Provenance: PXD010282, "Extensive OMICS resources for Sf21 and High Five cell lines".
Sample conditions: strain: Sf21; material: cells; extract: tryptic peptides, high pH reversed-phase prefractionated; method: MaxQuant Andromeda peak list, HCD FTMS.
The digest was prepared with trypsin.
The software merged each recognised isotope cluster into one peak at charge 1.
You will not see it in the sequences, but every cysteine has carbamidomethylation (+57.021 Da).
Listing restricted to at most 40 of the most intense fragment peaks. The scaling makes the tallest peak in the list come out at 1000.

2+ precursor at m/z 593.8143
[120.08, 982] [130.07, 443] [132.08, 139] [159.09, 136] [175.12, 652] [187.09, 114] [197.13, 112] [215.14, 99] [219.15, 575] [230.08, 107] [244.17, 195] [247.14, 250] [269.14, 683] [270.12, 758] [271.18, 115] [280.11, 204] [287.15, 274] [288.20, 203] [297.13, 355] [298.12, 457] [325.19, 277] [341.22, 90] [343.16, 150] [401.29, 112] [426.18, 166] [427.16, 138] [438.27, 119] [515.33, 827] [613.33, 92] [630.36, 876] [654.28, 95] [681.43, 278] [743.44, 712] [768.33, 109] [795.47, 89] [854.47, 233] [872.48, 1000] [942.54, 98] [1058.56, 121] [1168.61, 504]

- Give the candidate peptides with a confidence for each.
  QWEIDNLLR
Assignment confidence: 0.99

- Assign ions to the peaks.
  159.09: immonium W, 175.12: y1+, 230.08: DN internal, 271.18: y2-NH3+, 287.15: a2+, 288.20: y2+, 297.13: b2-H2O+, 298.12: b2-NH3+, 341.22: NLL internal, 343.16: IDN internal, 401.29: y3+, 426.18: b3-H2O+, 427.16: b3-NH3+, 515.33: y4+, 613.33: y5-NH3+, 630.36: y5+, 654.28: b5-H2O+, 743.44: y6+, 768.33: b6-H2O+, 854.47: y7-H2O+, 872.48: y7+, 1058.56: y8+